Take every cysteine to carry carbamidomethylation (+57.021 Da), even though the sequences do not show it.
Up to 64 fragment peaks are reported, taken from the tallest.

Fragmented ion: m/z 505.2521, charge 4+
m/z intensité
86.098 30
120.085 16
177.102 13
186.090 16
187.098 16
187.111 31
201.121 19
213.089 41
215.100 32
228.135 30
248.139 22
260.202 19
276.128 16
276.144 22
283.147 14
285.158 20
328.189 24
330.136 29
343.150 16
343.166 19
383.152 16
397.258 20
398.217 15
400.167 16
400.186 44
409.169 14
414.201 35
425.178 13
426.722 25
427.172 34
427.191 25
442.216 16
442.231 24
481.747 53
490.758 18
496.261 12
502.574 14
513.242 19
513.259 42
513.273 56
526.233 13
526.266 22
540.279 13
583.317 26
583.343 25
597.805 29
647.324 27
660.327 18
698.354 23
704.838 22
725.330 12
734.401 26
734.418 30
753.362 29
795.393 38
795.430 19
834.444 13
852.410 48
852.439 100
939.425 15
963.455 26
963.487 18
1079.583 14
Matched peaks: [(852.439, "y7"), (513.273, "b5"), (481.747, "y8-H2O 2+"), (400.186, "int(DVQG)"), (213.089, "int(PD)"), (414.201, "int(DINA)"), (215.100, "b2"), (187.111, "a2"), (228.135, "int(IN)"), (86.098, "immonium L/I"), (597.805, "y10 2+"), (753.362, "y13 2+"), (647.324, "y11 2+"), (963.455, "y8-NH3"), (583.343, "y4"), (426.722, "y7 2+"), (442.231, "b4"), (328.189, "b3"), (698.354, "y5"), (704.838, "y12 2+"), (526.266, "y14 3+"), (397.258, "y3"), (285.158, "int(VQG)"), (795.430, "y6"), (490.758, "y8 2+"), (186.090, "int(NA)"), (939.425, "b9"), (398.217, "y6 2+"), (1079.583, "y9"), (540.279, "y9 2+")]
Top candidate: VDINAPDVDVQGPDWHLK, confident, 99%
Share of listed intensity explained: 56% | Bond coverage: 14 of 17 | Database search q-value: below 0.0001 | Taxon: Homo sapiens | Observed mass: 2016.979 Da | Order not fixed by the main ion series: V1-D2, H16-K18

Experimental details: Derived from Homo sapiens. Digestion enzyme: trypsin. Measurements were performed with TripleTOF 5600 as the instrument.